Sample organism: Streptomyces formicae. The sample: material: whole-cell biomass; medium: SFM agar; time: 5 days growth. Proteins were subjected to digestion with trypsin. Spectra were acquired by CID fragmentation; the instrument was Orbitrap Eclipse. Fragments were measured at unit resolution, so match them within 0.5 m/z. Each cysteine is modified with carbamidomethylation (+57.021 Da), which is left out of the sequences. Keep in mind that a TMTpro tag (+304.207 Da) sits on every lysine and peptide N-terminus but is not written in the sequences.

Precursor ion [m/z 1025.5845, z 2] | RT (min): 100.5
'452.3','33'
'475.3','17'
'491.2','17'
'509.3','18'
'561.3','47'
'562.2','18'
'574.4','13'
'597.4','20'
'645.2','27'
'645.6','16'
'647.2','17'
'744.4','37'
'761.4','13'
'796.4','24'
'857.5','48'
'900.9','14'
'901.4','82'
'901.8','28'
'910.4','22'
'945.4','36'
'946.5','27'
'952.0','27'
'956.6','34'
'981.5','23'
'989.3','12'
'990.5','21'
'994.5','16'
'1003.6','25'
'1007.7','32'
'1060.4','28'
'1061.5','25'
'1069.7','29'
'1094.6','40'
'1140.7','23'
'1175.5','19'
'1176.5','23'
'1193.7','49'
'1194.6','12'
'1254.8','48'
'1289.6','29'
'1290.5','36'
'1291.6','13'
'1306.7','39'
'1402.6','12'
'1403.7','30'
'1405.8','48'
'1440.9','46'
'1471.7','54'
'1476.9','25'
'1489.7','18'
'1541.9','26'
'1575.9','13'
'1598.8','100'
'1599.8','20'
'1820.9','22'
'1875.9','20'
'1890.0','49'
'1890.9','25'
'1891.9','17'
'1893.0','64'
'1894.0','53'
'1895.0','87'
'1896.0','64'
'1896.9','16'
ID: FGTGENALVLVAVATGAR (prob. 0.99)
PTMs: only the fixed ones
Chemical formula: C85[13C]7H153N23[15N]2O27
Precursor mass error: +0.1 ppm
Backbone bonds with an ion: 13 of 17
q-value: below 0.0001
Observed mass: 2049.154 Da
Stretches of unproven order: G4-E5, A14-A17
Identified fragments: y5 (475.3) | y6 (574.4) | y7 (645.2) | y8 (744.4) | y9 (857.5) | y10 (956.6) | y11 (1069.7) | y12 (1140.7) | y13 (1254.8) | y15 (1440.9) | y16 (1541.9) | y17 (1598.8) | b1 (452.3) | b2 (509.3) | b5 (796.4) | b6 (910.4) | b7 (981.5) | b8 (1094.6) | b9 (1193.7) | b10 (1306.7) | b11 (1405.8) | b12 (1476.9) | b13 (1575.9) | b17 (1875.9) | b2-H2O (491.2) | b9-NH3 (1176.5) | b9 isotope (1194.6) | y17 isotope (1599.8)